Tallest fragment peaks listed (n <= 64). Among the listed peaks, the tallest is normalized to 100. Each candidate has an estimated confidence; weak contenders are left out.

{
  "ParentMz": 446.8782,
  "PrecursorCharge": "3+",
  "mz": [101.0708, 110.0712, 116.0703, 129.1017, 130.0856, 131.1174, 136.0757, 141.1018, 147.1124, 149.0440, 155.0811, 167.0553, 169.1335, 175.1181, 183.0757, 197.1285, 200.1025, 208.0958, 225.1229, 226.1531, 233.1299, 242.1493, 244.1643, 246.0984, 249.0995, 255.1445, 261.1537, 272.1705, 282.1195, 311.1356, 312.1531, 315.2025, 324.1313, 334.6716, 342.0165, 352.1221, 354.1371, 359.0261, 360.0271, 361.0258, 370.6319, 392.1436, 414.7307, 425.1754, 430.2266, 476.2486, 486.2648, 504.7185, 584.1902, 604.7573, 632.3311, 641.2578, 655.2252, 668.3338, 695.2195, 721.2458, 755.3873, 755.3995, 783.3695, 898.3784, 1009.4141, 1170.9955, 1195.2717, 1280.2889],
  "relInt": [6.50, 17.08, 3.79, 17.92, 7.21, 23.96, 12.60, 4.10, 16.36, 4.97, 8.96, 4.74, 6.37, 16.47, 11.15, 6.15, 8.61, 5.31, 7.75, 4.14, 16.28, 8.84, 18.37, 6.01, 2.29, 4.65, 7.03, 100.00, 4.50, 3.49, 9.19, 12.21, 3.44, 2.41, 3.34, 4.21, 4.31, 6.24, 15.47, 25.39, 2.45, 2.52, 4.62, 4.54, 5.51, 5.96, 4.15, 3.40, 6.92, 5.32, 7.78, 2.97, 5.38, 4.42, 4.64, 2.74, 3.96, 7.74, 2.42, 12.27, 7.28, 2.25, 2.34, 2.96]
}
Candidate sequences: {"LQAQDDTHDAPK": "90%"}
Calculated mass: 1337.6212 Da; Precursor error: -6.3 ppm; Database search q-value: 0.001; Observed mass: 1337.613 Da
Assigned peaks:
147.1124: y1
244.1643: y2
315.2025: y3
430.2266: y4
668.3338: y6
334.6716: y6++
783.3695: y7
898.3784: y8
242.1493: b2
129.1017: y1-H2O
130.0856: y1-NH3
226.1531: y2-H2O
1009.4141: y9-NH3
504.7185: y9-H2O++
604.7573: y11-NH3++
225.1229: b2-NH3
324.1313: int(HDA)
354.1371: int(DTH)
425.1754: int(THDA)
101.0708: imm. Q
110.0712: imm. H

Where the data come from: Proteins were digested with trypsin. These spectra were measured on Q Exactive. The software merged each recognised isotope cluster into one peak at charge 1.